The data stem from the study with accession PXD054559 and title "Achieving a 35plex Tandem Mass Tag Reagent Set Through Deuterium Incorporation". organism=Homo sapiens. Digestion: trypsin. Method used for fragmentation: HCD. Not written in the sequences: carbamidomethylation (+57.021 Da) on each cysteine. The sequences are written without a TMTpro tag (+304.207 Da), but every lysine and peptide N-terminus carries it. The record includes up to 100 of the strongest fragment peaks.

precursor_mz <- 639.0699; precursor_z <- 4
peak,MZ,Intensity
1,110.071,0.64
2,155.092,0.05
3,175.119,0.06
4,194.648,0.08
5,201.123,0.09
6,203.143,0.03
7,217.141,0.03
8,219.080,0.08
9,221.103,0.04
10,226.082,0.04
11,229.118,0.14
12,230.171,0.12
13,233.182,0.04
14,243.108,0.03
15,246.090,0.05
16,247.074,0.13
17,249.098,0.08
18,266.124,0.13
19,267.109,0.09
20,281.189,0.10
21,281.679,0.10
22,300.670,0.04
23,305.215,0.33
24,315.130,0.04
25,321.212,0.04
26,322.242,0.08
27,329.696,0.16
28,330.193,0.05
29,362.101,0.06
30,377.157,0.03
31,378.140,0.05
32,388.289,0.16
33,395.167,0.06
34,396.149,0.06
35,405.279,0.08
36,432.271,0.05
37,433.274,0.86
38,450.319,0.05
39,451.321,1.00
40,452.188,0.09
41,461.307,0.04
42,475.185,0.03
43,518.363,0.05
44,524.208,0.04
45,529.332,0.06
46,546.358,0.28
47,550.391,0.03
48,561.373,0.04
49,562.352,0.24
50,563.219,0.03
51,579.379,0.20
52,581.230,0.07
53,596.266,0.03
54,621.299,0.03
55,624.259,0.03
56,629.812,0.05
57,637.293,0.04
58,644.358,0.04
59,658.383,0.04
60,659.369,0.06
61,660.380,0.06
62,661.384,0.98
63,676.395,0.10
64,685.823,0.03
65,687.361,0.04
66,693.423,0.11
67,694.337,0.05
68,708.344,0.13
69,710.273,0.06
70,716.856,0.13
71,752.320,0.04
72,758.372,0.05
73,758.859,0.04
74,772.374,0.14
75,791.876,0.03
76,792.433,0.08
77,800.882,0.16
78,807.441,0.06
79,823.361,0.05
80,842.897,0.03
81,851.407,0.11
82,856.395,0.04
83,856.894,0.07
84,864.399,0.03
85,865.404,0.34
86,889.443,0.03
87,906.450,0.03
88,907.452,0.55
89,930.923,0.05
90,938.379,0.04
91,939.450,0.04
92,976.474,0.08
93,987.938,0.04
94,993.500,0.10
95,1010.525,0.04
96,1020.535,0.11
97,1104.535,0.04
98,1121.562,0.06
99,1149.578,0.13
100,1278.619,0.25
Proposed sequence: QLDMDLEEHQGEMNQK
ID confidence: very strong, 99%
Other candidates: n/a
Mods: only the fixed ones
Chemical formula: C94[13C]14H175N25[15N]4O37S2
Calculated mass: 2552.2496 Da
Precursor error: +0.3 ppm
Cleavages seen: 14 of 15
Observed mass: 2552.250 Da
Order taken from the database: M4-D5
Labelled peaks: y1 451.321, y2 579.379, y3 693.423, y6 1010.525, b1 433.274, b2 546.358, b3 661.384, b5 907.452, b6 1020.535, b7 1149.578, b8 1278.619, b9^2 708.344, b10^2 772.374, b11^2 800.882, b12^2 865.404, b13^2 930.923, b14^2 987.938, y2-NH3 562.352, y2-NH3^2 281.679, y3-NH3 676.395, y4-NH3 807.441, y6-NH3 993.500, y7-NH3 1121.562, y8-NH3^2 629.812, y9-NH3^2 694.337, y10-NH3^2 758.859, b2-NH3 529.332, b3-NH3 644.358, b5-H2O 889.443, b11-H2O^2 791.876, b12-H2O^2 856.395, b12-NH3^2 856.894, a1 405.279, a2 518.363, internal LD-CO 201.123, internal DM-CO 219.080, internal LD 229.118, internal NQ 243.108, internal MN 246.090, internal DM 247.074, internal EH-H2O 249.098, internal HQ 266.124, internal EH 267.109, internal QGE 315.130, internal DMD 362.101, internal EHQ-H2O 377.157, internal EEH-H2O 378.140, internal EHQ 395.167, internal EEH 396.149, internal EHQG 452.188, internal LDMD 475.185, internal EEHQ 524.208, H immonium 110.071, whole tag 305.215